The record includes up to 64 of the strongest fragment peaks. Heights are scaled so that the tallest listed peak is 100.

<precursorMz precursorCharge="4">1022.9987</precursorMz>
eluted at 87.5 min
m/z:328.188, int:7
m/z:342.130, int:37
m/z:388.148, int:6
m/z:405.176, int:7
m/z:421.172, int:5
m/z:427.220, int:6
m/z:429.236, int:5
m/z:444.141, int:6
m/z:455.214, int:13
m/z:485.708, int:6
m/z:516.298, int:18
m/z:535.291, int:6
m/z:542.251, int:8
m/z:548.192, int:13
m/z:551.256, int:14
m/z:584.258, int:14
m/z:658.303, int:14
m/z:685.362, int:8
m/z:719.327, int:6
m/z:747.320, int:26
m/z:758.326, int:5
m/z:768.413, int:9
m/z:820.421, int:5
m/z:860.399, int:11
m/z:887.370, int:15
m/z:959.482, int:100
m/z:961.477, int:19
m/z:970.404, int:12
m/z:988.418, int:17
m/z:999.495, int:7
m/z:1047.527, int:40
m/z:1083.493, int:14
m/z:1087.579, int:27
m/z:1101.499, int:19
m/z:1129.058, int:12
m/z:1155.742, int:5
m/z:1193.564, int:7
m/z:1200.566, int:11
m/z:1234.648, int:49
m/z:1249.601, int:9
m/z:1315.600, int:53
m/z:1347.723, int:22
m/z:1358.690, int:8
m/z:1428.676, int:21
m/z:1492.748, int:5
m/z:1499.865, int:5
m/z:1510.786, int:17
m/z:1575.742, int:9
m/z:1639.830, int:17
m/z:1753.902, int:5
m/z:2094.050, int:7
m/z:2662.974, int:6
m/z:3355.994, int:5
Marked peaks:
int(LVD): 328.19
int(PDE): 342.13
int(FQE): 405.18
int(QEY): 421.17
int(TLVD): 429.24
int(PDEI): 455.21
b_8-18^2: 485.71
y_4: 516.30
y_9-18^2: 535.29
b_9-18^2: 542.25
b_4: 548.19
b_9^2: 551.26
int(PDEIE): 584.26
b_11^2: 658.30
int(PDEIEY): 747.32
b_6: 758.33
y_13^2: 820.42
b_7: 887.37
y_8: 959.48
b_8-18: 970.40
b_8: 988.42
y_17^2: 1047.53
b_9-18: 1083.49
y_9: 1087.58
b_9: 1101.50
y_18^2: 1129.06
y_19^2: 1193.56
b_10: 1200.57
y_10: 1234.65
b_11: 1315.60
y_11: 1347.72
b_12: 1428.68
y_12: 1510.79
b_13: 1575.74
y_13: 1639.83
y_17: 2094.05
Interpretation: SYC[+57.0215]HPIETLVDIFQEYPDEIEYIFKPSC[+57.0215]VPLMR - secure, 99%
PTMs: carbamidomethylation on C3 and carbamidomethylation on C28; Molecular formula: C187H278N42O55S3; Matched intensity: 84%; Bond coverage: 19 of 32; From protein: Vascular endothelial growth factor A, long form (VEGFA, P15692); Protein positions: 230-262; Protein's organism: Homo sapiens; Order not fixed by the main ion series: S1-H4, P5-I6, P17-I20, P26-V29, P30-R33

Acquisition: Material from Homo sapiens was analysed. Sample conditions: strain: MDA-MB-231; material: conditioned medium (secretome); health: breast cancer; time: 48 h conditioning. Digested with trypsin. MS instrument: Q Exactive HF.